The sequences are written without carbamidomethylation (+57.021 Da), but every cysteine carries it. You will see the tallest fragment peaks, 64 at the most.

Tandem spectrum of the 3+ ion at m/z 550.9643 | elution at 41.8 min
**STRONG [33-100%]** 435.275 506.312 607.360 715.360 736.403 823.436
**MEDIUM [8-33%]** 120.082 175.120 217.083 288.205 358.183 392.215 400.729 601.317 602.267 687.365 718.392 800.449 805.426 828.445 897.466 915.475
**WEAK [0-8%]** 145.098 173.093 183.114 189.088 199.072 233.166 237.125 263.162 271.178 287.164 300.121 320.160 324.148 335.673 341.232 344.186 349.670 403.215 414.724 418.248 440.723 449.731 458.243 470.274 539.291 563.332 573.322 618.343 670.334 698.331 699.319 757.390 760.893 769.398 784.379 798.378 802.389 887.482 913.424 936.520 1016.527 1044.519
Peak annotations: b6+ 715.360, y5+ 607.360, y7+ 823.436, y6+ 736.403, y4+ 506.312, y3+ 435.275, a7+ 800.449, b7+ 828.445, y1+ 175.120, y7-H2O+ 805.426, y6-H2O+ 718.392, b5+ 601.317, a6+ 687.365, b6++ 358.183, y2+ 288.205, b8+ 915.475, b8-H2O+ 897.466, imm. F 120.082, internal SE 217.083, b9+ 1044.519, y13++ 769.398, b8-NH3++ 449.731, y2-NH3+ 271.178, internal SE-CO 189.088, b3+ 341.232, b6-NH3+ 698.331, b4+ 470.274, y8+ 936.520, y3-NH3+ 418.248, b6-NH3++ 349.670, a5+ 573.322, b7++ 414.724, internal TA-CO 145.098, a9+ 1016.527, y7-H2O++ 403.215, a8+ 887.482, internal TA 173.093, internal SE-H2O 199.072, internal TAF 320.160, b8++ 458.243
Call: IAREMNLSETAFIR, confident
PTMs: none | From protein: Phenazine biosynthesis-like domain-containing protein (PBLD, P30039) | Stretches of unproven order: A2-R3

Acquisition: Sampled organism(s): Homo sapiens. The peptides come from proteins digested with trypsin. For these spectra the fragmentation method was HCD.